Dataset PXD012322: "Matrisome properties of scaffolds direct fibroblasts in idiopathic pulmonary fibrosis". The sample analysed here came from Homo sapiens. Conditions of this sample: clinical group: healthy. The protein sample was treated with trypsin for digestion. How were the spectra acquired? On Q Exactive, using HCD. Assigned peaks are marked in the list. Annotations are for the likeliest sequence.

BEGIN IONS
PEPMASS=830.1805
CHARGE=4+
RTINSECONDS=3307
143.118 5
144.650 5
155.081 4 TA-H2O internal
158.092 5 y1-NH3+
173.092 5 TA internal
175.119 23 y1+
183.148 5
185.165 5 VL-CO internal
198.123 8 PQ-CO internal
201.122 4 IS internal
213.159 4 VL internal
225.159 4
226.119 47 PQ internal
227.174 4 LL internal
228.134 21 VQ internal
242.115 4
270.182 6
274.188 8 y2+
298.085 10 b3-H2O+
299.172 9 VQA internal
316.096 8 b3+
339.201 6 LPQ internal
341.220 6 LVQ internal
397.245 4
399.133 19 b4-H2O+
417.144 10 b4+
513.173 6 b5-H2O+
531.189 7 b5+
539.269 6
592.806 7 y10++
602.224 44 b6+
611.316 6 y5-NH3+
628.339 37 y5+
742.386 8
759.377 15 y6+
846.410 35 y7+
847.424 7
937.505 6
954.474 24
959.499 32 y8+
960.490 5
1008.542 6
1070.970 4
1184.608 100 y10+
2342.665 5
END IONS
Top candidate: C(pyrocam)TATNAAGTTQSHVLLLVQALPQISMPQEVR - possible
Observed mass: 3316.693 Da